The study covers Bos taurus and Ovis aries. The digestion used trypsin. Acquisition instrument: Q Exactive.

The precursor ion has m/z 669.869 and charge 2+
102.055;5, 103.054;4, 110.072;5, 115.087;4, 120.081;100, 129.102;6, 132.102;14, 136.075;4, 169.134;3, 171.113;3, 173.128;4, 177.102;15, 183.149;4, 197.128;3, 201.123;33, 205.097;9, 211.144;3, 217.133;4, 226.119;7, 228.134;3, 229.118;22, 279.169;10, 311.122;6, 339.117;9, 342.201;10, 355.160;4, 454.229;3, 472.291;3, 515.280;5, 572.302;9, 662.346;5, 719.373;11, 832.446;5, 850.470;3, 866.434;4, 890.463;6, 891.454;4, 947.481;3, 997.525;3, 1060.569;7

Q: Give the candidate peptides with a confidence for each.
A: DLLFKDSALGFL
Conf.: high

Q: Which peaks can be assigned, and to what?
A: {"imm(F)": 120.081, "a2": 201.123, "b2": 229.118, "int GF-28": 177.102, "y1": 132.102, "y2": 279.169, "b3": 342.201, "int GF": 205.097, "b10": 1060.569, "b8": 890.463, "y8-18": 832.446, "y9": 997.525, "y8": 850.470, "int LG": 171.113}

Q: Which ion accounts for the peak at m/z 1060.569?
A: The peak at m/z 1060.569 is b10: the first 10 residues (DLLFKDSALG), charge 1+.

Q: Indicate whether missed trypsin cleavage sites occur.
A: The enzyme failed to cut after K5, giving a count of 1.

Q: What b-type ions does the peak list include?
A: b2, b3, b8 and b10.